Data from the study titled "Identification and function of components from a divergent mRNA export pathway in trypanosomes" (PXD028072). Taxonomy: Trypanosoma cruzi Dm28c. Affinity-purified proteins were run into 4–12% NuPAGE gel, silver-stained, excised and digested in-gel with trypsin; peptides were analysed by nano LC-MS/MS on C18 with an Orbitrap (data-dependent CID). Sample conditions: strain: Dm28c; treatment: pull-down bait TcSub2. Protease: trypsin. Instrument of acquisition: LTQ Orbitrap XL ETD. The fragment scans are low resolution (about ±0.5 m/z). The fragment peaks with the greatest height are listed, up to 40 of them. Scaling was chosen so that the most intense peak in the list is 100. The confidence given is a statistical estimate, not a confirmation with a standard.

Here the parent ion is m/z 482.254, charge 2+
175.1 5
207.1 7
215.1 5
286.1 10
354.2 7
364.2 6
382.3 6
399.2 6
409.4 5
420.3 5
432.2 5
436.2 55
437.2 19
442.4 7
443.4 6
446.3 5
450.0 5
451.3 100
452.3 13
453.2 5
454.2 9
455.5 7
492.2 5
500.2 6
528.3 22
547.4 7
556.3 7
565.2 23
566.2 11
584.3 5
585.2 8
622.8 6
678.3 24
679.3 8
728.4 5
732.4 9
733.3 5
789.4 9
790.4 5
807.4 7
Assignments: 436.2 = y_4 | 678.3 = y_6 | 565.2 = y_5 | 528.3 = b_4 | 437.2 = y_4 iso1 | 566.2 = y_5 iso1 | 286.1 = b_2 | 732.4 = b_6 | 789.4 = b_7 | 585.2 = b_5 | 679.3 = y_6 iso1 | 399.2 = b_3 | 382.3 = b_3-NH3 | 790.4 = b_7 iso1 | 175.1 = y_1 | 215.1 = y_2-NH3 | 733.3 = b_6 iso1
Ranked matches: {"[+27.9949]-TRLEGFGR": 0.65, "T[+27.9949]RLEGFGR": 0.20, "something unlisted": 0.15}
Localization is not certain.